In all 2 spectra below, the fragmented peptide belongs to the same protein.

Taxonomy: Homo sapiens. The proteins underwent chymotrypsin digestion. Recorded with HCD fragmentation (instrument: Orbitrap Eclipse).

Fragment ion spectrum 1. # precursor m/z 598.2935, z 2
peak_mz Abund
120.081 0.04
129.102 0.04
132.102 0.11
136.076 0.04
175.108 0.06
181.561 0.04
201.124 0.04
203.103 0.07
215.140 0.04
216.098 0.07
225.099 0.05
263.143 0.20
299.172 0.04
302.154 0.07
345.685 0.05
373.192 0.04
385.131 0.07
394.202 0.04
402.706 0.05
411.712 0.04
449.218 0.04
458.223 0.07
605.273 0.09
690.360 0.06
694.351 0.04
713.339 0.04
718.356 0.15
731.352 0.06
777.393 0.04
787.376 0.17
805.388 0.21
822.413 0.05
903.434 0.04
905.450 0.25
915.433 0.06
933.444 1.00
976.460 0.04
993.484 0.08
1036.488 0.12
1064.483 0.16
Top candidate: TTMRDLSQML (99%)
Marked peaks: 132.102 is y1 | 175.108 is a2 | 201.124 is int LS | 203.103 is b2 | 216.098 is int SQ | 263.143 is y2 | 373.192 is y3-H2O | 458.223 is b8-H2O^2+ | 605.273 is b5 | 690.360 is a6 | 718.356 is b6 | 777.393 is a7 | 787.376 is b7-H2O | 805.388 is b7 | 905.450 is a8 | 915.433 is b8-H2O | 933.444 is b8 | 976.460 is y8-NH3 | 993.484 is y8 | 1036.488 is a9 | 1064.483 is b9

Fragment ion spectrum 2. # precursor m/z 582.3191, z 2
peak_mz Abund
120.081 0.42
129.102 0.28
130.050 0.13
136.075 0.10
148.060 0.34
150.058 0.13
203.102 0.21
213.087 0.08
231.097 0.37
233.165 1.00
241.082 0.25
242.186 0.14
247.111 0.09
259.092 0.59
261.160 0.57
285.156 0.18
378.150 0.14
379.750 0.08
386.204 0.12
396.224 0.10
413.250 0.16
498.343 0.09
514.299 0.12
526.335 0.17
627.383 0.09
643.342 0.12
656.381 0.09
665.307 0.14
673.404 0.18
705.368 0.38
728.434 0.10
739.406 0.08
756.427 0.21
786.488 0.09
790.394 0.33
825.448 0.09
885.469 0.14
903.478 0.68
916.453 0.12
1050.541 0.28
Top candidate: IFLKNGITEE (99%)
Marked peaks: 120.081 is imm. F | 130.050 is y1-H2O | 148.060 is y1 | 203.102 is int TE-CO | 213.087 is int TE-H2O | 231.097 is int TE | 233.165 is a2 | 242.186 is int LK | 259.092 is y2-H2O | 261.160 is b2 | 285.156 is int NGI | 378.150 is y3 | 386.204 is int NGIT | 413.250 is int LKNG | 656.381 is b6-NH3 | 673.404 is b6 | 786.488 is b7 | 790.394 is y7 | 885.469 is y8-H2O | 903.478 is y8 | 1050.541 is y9

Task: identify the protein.
Syntaxin-binding protein 1 (STXBP1, P61764).

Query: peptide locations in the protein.
TTMRDLSQML (322-331), IFLKNGITEE (412-421).

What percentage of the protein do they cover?
The peptides include 20 of the 594 residues of the protein (3%).